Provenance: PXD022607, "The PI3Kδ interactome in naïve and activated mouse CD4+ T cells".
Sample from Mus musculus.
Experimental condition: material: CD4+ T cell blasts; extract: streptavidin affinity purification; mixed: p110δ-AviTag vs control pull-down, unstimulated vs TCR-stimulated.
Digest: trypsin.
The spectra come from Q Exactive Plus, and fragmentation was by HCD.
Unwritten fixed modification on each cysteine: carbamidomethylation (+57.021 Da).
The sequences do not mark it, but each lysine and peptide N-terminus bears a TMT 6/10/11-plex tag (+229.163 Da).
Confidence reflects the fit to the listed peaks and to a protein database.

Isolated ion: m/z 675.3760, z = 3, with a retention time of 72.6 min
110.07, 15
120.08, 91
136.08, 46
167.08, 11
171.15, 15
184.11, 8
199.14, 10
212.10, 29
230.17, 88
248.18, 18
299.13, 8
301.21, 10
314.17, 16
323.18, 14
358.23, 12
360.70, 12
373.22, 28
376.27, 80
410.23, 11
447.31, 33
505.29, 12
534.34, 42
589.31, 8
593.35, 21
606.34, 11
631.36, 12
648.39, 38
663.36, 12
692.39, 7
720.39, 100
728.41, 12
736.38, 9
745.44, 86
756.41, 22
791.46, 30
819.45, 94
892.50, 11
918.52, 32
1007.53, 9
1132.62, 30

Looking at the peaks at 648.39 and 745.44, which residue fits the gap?
A residue mass of 97.05, that of proline (P), matches the observed gap of 97.05.

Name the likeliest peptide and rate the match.
AGFTGGVVVDFPNSAK [99%]

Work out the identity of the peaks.
120.08 [imm. F], 171.15 [VV-CO internal], 184.11 [PN-CO internal], 199.14 [VV internal], 212.10 [PN internal], 230.17 [tag ion], 299.13 [PNS internal], 301.21 [b1+], 314.17 [VVD internal], 358.23 [b2+], 373.22 [y5++], 376.27 [y1+], 447.31 [y2+], 505.29 [b3+], 534.34 [y3+], 606.34 [b4+], 631.36 [y4-NH3+], 648.39 [y4+], 663.36 [b5+], 692.39 [a6+], 720.39 [b6+], 728.41 [y5-NH3+], 745.44 [y5+], 791.46 [a7+], 819.45 [b7+], 892.50 [y6+], 918.52 [b8+], 1007.53 [y7+], 1132.62 [b10+]

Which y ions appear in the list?
y1, y2, y3, y4, y5, y6 and y7.